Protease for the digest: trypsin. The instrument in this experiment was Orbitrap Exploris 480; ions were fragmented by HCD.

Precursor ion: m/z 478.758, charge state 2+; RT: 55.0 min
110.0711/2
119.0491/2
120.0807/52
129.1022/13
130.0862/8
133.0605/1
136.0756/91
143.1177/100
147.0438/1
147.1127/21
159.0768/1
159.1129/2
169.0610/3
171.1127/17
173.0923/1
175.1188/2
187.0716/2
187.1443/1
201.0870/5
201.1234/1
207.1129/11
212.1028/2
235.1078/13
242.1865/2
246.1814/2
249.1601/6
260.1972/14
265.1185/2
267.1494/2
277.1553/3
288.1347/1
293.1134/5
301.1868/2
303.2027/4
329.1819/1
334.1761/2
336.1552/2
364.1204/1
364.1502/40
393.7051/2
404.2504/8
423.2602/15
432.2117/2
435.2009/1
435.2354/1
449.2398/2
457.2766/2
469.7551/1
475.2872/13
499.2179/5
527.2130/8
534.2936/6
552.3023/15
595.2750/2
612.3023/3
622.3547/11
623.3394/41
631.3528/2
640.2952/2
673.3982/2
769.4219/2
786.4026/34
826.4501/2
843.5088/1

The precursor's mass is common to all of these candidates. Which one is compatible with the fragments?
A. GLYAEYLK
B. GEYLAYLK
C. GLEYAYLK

GLYAEYLK, candidate A.

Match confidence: near certain, 99%
Matched peaks: {"147.1127": "y1", "260.1972": "y2", "423.2602": "y3", "552.3023": "y4", "623.3394": "y5", "786.4026": "y6", "393.7051": "y6^2+", "171.1127": "b2", "334.1761": "b3", "129.1022": "y1-H2O", "130.0862": "y1-NH3", "242.1865": "y2-H2O", "534.2936": "y4-H2O", "143.1177": "a2", "469.7551": "p-H2O^2+", "173.0923": "int AE-CO", "201.0870": "int AE", "207.1129": "int YA-CO", "235.1078": "int YA", "249.1601": "int LY-CO", "265.1185": "int EY-CO", "277.1553": "int LY", "293.1134": "int EY", "364.1502": "int YAE", "527.2130": "int YAEY", "136.0756": "immonium Y"}
Looks chimeric with: EGFFATGVK, charge 2, m/z 478.25; its peaks: b2 187.0716, y2 246.1814, y3 303.2027, y4 404.2504, y5 475.2872, y6 622.3547, y7 769.4219, y8 826.4501